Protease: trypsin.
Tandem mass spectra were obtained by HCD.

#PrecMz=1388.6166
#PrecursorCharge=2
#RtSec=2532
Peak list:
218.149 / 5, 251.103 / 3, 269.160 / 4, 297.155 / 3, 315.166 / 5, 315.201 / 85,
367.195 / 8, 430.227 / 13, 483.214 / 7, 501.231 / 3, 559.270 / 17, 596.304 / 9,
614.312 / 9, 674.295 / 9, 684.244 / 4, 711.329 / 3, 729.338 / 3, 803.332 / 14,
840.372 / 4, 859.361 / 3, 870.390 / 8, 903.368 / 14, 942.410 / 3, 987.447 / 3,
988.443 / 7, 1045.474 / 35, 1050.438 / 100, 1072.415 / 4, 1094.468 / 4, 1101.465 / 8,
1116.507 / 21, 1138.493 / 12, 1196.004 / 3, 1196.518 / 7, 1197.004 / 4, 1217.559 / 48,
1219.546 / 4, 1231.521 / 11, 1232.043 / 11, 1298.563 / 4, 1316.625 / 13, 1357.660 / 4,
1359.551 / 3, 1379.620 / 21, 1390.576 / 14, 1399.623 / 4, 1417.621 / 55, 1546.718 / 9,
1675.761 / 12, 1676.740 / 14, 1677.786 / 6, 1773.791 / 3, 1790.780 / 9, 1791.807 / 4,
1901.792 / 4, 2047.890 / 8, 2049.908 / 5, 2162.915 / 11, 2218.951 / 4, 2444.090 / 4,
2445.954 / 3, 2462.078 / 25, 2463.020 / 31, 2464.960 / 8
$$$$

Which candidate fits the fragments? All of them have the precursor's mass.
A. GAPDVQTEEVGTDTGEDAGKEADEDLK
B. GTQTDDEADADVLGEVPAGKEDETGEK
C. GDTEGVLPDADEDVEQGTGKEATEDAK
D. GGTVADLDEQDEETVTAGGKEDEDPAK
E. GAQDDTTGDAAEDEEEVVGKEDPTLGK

Answer: D
Matched b and y ions per candidate: 0 for A, 1 for B, 2 for C, 26 for D and 0 for E.

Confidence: high
Fragment assignments: y2 (218.149), b4-H2O (297.155), b4 (315.166), y3 (315.201), y4 (430.227), b6-H2O (483.214), b6 (501.231), y5 (559.270), b7-H2O (596.304), b7 (614.312), y6 (674.295), b8-H2O (711.329), b8 (729.338), y7 (803.332), b9-H2O (840.372), b20++ (987.447), y9 (988.443), y10 (1045.474), b11 (1101.465), y11 (1116.507), y21++ (1138.493), y22++ (1196.004), y12 (1217.559), b24++ (1231.521), y13 (1316.625), b13 (1359.551), parent-H2O++ (1379.620), y15 (1546.718), y16 (1675.761), y17 (1790.780), y19 (2047.890), y20 (2162.915)